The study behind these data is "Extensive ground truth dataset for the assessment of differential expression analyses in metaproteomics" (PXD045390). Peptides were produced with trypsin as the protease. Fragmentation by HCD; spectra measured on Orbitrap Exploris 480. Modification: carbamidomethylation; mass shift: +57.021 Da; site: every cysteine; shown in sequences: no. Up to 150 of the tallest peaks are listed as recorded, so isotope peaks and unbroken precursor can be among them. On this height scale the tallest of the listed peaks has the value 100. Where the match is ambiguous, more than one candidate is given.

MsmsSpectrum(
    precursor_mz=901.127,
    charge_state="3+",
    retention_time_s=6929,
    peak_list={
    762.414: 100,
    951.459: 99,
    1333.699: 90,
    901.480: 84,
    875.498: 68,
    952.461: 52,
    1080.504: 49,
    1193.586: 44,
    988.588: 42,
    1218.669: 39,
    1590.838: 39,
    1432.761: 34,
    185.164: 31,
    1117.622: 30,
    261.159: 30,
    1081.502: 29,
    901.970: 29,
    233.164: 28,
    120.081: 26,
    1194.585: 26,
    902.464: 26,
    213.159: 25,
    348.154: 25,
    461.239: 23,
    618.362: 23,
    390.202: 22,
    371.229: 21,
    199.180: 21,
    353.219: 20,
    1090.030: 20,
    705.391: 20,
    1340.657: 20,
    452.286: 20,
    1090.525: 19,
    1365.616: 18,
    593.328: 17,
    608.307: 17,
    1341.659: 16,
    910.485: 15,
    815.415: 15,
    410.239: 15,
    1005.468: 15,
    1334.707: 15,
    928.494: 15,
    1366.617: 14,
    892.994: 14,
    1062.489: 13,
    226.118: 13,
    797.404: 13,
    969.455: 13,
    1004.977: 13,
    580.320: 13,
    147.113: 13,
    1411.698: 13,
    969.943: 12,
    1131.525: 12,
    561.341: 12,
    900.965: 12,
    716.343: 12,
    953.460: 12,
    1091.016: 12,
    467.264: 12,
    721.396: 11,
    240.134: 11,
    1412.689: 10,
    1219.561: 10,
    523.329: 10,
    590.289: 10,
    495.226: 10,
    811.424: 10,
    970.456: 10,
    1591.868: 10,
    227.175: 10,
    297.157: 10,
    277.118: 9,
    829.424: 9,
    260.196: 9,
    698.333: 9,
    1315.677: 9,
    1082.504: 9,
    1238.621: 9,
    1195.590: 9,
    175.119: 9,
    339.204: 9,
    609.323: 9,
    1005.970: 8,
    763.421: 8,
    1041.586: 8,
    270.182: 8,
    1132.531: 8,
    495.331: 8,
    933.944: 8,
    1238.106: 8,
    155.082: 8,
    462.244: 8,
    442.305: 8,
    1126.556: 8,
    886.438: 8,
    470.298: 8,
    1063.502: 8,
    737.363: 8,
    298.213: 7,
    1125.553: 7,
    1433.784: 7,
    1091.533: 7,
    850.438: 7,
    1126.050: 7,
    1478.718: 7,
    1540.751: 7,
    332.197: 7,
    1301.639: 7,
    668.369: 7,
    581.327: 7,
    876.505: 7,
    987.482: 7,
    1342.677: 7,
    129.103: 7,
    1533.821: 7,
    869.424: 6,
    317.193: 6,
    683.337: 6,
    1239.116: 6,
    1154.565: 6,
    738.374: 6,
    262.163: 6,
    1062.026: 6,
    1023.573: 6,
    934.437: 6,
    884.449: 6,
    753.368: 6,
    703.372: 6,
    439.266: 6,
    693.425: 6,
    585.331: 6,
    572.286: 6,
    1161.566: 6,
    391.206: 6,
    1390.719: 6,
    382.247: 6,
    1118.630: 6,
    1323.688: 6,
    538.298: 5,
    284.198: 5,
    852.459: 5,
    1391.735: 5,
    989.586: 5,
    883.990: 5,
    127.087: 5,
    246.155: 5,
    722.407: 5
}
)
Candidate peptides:
- LLGPAAGLAAESTAIFSGSTGM[Oxidation]HDLAAR	0.90
Molecular formula: C116H189N33O39S
Theoretical neutral mass: 2700.3541 Da
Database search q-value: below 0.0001
Protein: Beta-ketoacyl-ACP synthase (EHI47_18955, A0A444HX33)
Position in protein: 290-317
Organism: Rhizobium leguminosarum
Precursor neutral mass: 2700.359 Da
Interpreted peaks: 120.081 (immonium F), 199.180 (a2), 1090.030 (y22++), 452.286 (b5), 1090.525 (y22++ iso1), 1365.616 (y13), 1366.617 (y13 iso1), 969.455 (y19++), 1004.977 (y20++), 1131.525 (y11), 523.329 (b6), 227.175 (b2), 175.119 (y1), 1132.531 (y11 iso1), 495.331 (a6), 933.944 (y18++), 1238.106 (y26++), 1126.556 (y23++ iso2), 886.438 (y8), 1125.553 (y23++), 1126.050 (y23++ iso1), 1478.718 (y14), 987.482 (y9), 869.424 (y17++), 317.193 (y3), 1154.565 (y12-CH4SO), 934.437 (y18++ iso1), 693.425 (b8), 284.198 (b3), 246.155 (y2)
Probably mixed in: VLGTVDTEIIGSGPGFLK, charge 2, m/z 902.00; its peaks: 147.113 (y1), 213.159 (b2), 260.196 (y2), 270.182 (b3), 371.229 (b4), 470.298 (b5), 561.341 (y5), 585.331 (b6), 618.362 (y6), 705.391 (y7), 762.414 (y8), 815.415 (b8), 875.498 (y9), 988.588 (y10), 1041.586 (b10), 1117.622 (y11), 1333.699 (y13), 1533.821 (y15), 1590.838 (y16)